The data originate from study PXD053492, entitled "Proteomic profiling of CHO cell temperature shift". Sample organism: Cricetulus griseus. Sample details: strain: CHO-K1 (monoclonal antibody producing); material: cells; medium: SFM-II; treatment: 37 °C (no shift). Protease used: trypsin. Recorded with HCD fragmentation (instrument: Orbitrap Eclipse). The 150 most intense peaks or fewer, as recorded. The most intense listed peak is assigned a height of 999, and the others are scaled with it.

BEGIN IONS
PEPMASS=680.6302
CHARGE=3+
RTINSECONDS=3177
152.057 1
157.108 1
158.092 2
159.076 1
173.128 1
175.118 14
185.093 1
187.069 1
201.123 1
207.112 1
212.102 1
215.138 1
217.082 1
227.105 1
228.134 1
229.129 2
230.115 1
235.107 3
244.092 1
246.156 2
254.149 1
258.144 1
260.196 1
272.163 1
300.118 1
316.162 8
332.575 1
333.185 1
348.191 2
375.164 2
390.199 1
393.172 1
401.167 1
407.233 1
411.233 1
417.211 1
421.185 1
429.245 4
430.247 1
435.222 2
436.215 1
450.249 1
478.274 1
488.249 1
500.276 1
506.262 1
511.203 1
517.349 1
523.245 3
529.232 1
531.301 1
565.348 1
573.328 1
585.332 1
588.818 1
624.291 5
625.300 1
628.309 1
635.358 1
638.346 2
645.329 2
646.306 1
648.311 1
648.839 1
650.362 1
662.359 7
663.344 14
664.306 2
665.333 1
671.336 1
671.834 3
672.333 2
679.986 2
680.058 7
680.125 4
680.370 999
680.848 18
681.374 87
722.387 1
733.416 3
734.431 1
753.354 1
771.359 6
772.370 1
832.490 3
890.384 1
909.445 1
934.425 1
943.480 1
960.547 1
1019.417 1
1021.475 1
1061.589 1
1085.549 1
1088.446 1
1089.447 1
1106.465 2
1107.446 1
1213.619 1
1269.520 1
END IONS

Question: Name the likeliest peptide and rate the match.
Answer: KYQEDPEESYFTSSSSR, high, 99%

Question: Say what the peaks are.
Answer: 175.118 [y1]; 436.215 [y4]; 523.245 [y5]; 624.291 [y6]; 771.359 [y7]; 934.425 [y8]; 890.384 [b7]; 1019.417 [b8]; 1106.465 [b9]; 1269.520 [b10]; 157.108 [y1-H2O]; 158.092 [y1-NH3]; 753.354 [y7-H2O]; 1088.446 [b9-H2O]; 1089.447 [b9-H2O M+1]

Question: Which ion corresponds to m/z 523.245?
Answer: Identity of m/z 523.245: y5 - the last 5 residues (SSSSR), charge 1+.

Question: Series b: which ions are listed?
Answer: b7, b8, b9 and b10.

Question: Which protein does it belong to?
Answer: ADP-ribosylation factor GTPase-activating protein 3 (Arfgap3, G3HXT1), residues 340 to 356.